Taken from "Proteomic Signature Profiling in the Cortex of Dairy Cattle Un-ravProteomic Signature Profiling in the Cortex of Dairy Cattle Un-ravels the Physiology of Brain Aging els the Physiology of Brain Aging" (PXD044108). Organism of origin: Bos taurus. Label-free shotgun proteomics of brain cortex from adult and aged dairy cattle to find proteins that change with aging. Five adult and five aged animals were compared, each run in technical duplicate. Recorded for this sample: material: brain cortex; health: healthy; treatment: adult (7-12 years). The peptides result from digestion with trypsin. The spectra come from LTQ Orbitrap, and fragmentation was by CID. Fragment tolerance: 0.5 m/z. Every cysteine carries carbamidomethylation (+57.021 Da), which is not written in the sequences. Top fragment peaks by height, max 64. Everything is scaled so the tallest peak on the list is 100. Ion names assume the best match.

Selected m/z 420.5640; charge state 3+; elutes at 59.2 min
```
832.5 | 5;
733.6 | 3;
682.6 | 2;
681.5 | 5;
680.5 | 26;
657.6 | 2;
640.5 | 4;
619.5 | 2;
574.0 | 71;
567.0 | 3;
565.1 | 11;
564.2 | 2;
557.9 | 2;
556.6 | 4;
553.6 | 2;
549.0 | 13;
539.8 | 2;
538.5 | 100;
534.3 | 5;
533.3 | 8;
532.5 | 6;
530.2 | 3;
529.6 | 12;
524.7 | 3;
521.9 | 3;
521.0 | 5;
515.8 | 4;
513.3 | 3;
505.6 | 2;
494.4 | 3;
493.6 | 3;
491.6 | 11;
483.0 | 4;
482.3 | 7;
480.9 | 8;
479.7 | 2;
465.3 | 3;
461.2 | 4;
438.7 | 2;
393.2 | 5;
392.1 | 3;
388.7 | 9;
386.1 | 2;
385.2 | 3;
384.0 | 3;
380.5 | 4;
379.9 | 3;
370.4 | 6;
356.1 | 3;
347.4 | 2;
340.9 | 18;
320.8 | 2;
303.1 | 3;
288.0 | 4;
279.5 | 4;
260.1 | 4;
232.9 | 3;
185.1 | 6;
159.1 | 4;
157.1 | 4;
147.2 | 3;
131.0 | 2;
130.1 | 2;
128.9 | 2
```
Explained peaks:
  147.2 y1
  461.2 y3
  832.5 y7
  480.9 y8^2+
  538.5 y9^2+
  574.0 y10^2+
  185.1 b2
  529.6 y9-18^2+
  565.1 y10-18^2+
  157.1 a2
  159.1 W immonium
Interpretation: LADKVNSAWQK, firm
Modifications: none
Elemental formula: C56H90N16O17
Error: +2.5 ppm
Measured neutral mass: 1258.670 Da